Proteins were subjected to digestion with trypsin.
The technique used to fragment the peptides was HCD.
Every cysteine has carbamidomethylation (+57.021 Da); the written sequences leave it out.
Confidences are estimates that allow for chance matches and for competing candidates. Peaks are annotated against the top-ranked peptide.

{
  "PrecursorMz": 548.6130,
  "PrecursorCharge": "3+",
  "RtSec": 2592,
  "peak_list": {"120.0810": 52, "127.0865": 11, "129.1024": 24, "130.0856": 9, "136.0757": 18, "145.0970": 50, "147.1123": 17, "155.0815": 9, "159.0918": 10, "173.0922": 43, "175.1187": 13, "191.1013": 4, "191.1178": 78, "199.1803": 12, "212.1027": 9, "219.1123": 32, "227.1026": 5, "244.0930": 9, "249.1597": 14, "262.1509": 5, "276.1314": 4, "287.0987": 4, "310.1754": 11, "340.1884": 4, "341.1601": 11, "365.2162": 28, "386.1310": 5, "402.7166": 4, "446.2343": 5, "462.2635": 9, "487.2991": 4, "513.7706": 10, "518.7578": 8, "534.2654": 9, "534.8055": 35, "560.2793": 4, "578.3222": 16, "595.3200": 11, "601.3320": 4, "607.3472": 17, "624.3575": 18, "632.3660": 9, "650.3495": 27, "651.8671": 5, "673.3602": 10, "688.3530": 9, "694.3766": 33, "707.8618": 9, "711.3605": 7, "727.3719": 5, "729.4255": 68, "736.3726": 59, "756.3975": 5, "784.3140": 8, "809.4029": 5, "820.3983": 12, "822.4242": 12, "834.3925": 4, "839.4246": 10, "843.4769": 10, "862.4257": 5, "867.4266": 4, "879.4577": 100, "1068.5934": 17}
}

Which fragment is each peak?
[(129.1024, "y1-18"), (130.0856, "y1-17"), (145.0970, "a2"), (147.1123, "y1"), (155.0815, "b2-18"), (173.0922, "b2"), (212.1027, "b3-18"), (340.1884, "int. PEL"), (365.2162, "y6^2+"), (534.8055, "y9^2+"), (578.3222, "y10^2+"), (632.3660, "y5"), (650.3495, "y12^2+"), (707.8618, "y13^2+"), (727.3719, "y14-18^2+"), (729.4255, "y6"), (736.3726, "y14^2+"), (784.3140, "b9-18")]

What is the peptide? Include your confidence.
ATGDGSSPELPSLERK
Reliability: 99%

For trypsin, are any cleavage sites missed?
Yes, 1; the enzyme did not cut after R15.

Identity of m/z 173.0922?
The peak at m/z 173.0922 is the ion b2, which here means the first 2 residues (AT), charge 1+.

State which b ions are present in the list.
b2.

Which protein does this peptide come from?
Zinc finger protein 106 (ZNF106, Q9H2Y7), residues 1020 to 1035.